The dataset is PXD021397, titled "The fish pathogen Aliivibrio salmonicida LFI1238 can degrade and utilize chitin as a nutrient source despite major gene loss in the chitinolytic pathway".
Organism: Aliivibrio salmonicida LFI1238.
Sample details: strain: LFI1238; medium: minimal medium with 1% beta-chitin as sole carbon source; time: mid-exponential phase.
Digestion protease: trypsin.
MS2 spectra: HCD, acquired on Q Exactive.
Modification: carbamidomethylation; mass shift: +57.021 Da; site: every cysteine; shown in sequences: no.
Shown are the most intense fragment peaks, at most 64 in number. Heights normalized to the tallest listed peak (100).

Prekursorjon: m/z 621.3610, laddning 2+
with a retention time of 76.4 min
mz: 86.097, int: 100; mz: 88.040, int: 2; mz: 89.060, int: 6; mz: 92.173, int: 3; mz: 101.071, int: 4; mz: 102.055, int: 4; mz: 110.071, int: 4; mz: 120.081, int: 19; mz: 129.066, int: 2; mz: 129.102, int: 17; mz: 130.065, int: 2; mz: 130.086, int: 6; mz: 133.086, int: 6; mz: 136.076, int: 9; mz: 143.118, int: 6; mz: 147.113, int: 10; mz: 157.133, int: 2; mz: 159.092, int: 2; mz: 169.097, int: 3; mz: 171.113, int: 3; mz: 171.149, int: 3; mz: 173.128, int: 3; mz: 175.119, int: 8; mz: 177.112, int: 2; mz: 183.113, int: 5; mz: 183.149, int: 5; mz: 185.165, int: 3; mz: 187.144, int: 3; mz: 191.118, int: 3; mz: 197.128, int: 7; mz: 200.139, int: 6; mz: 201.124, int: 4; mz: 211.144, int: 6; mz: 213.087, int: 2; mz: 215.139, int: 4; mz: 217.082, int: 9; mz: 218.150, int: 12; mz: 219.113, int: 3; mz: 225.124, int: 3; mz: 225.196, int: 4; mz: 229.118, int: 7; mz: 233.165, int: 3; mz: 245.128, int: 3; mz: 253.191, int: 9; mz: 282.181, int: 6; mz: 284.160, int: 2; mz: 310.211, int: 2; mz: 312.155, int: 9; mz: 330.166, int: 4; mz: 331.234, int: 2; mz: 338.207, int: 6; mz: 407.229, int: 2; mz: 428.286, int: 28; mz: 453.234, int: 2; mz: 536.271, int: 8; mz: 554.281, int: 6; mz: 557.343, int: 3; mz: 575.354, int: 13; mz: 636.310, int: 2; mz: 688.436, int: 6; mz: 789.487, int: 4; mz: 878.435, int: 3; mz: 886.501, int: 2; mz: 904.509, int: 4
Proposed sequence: [-17.0265]-QLLDTLFPLAK
How sure: very high
Mods: cyclisation to pyroglutamate on the N-terminus; Monoisotopic mass: 1240.7067 Da; Error: +0.6 ppm; Cleavages seen: 9 of 10; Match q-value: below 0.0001; Protein match: Malate synthase G alpha-beta insertion domain-containing protein (VSAL_II0404, B6ER28); Protein positions: 43-53; Species: Aliivibrio salmonicida; Neutral mass: 1240.707 Da; Order taken from the database: Q1-L2
Assigned peaks: 86.097 -> immonium L/I, 428.286 -> y4, 120.081 -> immonium F, 129.102 -> y1-H2O, 575.354 -> y5, 218.150 -> y2, 147.113 -> y1, 312.155 -> int LDT-H2O, 217.082 -> int DT, 536.271 -> b5-H2O, 197.128 -> a2, 229.118 -> int LD, 282.181 -> int PLA, 688.436 -> y6, 338.207 -> b3, 554.281 -> b5, 200.139 -> y2-H2O, 211.144 -> int PL, 130.086 -> y1-NH3, 183.149 -> int PL-CO, 101.071 -> immonium Q, 201.124 -> y2-NH3, 904.509 -> y8, 215.139 -> int TL, 789.487 -> y7, 330.166 -> int LDT, 245.128 -> int FP, 225.124 -> b2, 187.144 -> int TL-CO, 310.211 -> a3, 886.501 -> y8-H2O, 88.040 -> immonium D, 331.234 -> y3, 453.234 -> b4